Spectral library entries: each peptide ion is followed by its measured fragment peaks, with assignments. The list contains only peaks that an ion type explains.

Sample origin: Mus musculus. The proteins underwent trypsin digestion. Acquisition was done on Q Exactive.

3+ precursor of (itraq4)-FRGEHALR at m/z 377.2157
102.055	11	Imm-E
110.072	100	Imm-H
112.087	8	Imm-R-NH3
120.081	17	Imm-F
145.109	17	intact tag
158.093	18	y1-NH3
175.119	78	y1
209.104	13	internal HA
224.644	9	b2^2+
248.654	16	y4^2+
271.177	10	y2-NH3
288.204	21	y2
317.676	22	b4^2+
359.241	62	y3
386.206	41	b5^2+
431.254	12	b2-NH3
488.275	16	b3-NH3
496.301	19	y4
606.350	10	a4
617.319	23	b4-NH3
634.345	13	b4
682.366	12	y6
Probability: 0.99

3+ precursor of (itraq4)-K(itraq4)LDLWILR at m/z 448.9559
145.108	25	intact tag
158.092	5	y1-NH3
159.092	24	Imm-W
175.119	28	y1
209.156	14	b1^2+
265.698	5	b2^2+
271.177	9	y2-NH3
288.203	10	y2
323.212	100	b3^2+
379.754	7	b4^2+
401.287	19	y3
587.367	24	y4
645.419	14	b3
700.451	24	y5
758.502	6	b4
815.475	5	y6
Probability: 0.99

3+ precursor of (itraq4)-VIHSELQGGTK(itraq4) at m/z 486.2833
101.071	10	Imm-Q
110.071	34	Imm-H
145.108	32	intact tag
217.082	10	internal SE
244.178	24	b1
247.664	57	b3^2+
282.175	46	b4-H2O^2+
291.181	49	b4^2+
291.215	71	y1
308.681	12	y5-H2O^2+
346.696	41	b5-H2O^2+
355.702	50	b5^2+
357.262	40	b2
392.263	23	y2
412.244	8	b6^2+
449.285	28	y3
466.326	21	a3
488.296	10	y4-H2O
494.321	29	b3
506.306	100	y4
563.343	13	b4-H2O
581.355	10	b4
616.354	11	y5-H2O
617.338	58	y5-NH3
634.365	13	y5
692.386	13	b5-H2O
710.397	20	b5
Probability: 0.99